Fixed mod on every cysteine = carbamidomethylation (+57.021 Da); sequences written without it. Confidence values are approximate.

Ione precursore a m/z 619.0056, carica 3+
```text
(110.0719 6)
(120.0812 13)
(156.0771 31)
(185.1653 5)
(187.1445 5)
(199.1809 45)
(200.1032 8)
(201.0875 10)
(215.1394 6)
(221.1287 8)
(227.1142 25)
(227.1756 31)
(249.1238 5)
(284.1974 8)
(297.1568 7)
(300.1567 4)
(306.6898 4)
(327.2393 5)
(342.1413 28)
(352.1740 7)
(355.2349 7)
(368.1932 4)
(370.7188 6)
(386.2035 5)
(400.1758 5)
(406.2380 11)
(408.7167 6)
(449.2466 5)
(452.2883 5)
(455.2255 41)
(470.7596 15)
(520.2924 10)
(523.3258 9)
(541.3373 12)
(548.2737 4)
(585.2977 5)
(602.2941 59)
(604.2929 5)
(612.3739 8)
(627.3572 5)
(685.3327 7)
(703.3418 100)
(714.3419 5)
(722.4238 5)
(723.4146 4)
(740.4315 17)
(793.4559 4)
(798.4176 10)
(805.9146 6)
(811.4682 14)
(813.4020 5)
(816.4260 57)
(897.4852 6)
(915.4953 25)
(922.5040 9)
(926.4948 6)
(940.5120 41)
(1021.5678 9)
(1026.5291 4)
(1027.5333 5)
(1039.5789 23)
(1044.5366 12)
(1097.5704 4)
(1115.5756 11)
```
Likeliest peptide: LLGASVAQAEVLTFLDAH
Est. probability: 0.99
Calculated mass: 1853.9887 Da | Error: +3.4 ppm | Explained intensity: 87% | From protein: Polypeptide N-acetylgalactosaminyltransferase 6 (GALNT6, Q8NCL4) | Residues: 254-271 | Taxon: Homo sapiens | Measured neutral mass: 1853.995 Da | Order taken from the database: S5-V6
Identified fragments: {"y1+ +H": 156.0771, "y2+ +A": 227.1142, "y3+ +D": 342.1413, "y4+ +L": 455.2255, "y5+ +F": 602.2941, "y6+ +T": 703.3418, "y6++": 352.1740, "y7+ +L": 816.4260, "y7++": 408.7167, "y8+ +V": 915.4953, "y9+ +E": 1044.5366, "y10+ +A": 1115.5756, "b2+ +LL": 227.1756, "b3+ +G": 284.1974, "b4+ +A": 355.2349, "b6+ +SV": 541.3373, "b7+ +A": 612.3739, "b8+ +Q": 740.4315, "b9+ +A": 811.4682, "b10+ +E": 940.5120, "b11+ +V": 1039.5789, "y6-H2O+": 685.3327, "y7-H2O+": 798.4176, "y8-H2O+": 897.4852, "y8-H2O++": 449.2466, "y9-H2O+": 1026.5291, "y10-H2O+": 1097.5704, "y16-H2O++": 805.9146, "b6-H2O+": 523.3258, "b8-H2O+": 722.4238, "b9-H2O+": 793.4559, "b10-H2O+": 922.5040, "b11-H2O+": 1021.5678, "a2+": 199.1809, "a4+": 327.2393, "LT-CO internal": 187.1445, "AQ internal": 200.1032, "AE internal": 201.0875, "LT internal": 215.1394, "TF-CO internal": 221.1287, "TF internal": 249.1238, "AEV internal": 300.1567, "SVAQ internal": 386.2035, "immonium H": 110.0719, "immonium F": 120.0812, "y9-H2O+ M+1": 1027.5333}

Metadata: The biological source of the sample is Homo sapiens. Spectra were acquired by HCD fragmentation.